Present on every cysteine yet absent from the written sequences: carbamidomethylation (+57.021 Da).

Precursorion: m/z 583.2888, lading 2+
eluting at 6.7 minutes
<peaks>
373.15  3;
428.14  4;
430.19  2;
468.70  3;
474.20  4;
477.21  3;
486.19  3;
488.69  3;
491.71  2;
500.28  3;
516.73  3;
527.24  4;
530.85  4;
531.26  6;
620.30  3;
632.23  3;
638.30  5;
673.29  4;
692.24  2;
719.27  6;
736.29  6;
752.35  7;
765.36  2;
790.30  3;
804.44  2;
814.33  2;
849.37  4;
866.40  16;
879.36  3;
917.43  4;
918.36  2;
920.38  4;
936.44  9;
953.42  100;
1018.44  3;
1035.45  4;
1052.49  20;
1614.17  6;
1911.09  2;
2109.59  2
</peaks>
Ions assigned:
752.35: y6
866.40: y7
953.42: y8
1052.49: y9
620.30: y5-H2O
849.37: y7-NH3
468.70: y8-NH3 2+
486.19: internal NNEQ
Leading candidate: IVSNNEQYAK
ID confidence: highly likely
Modified residues: none
Chemical formula: C50H80N14O18
Calculated mass: 1164.5775 Da
Explained intensity: 58%
Bonds covered: 4 of 9
Organism: Periconia digitata
Order not fixed by the main ion series: N5-K10

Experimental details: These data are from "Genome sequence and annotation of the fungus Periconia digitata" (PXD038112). Species of origin: Periconia digitata. Sample details: strain: Y3 (CNCM I-4278); material: mycelium. Proteolysis was carried out with trypsin. Source instrument: timsTOF Pro.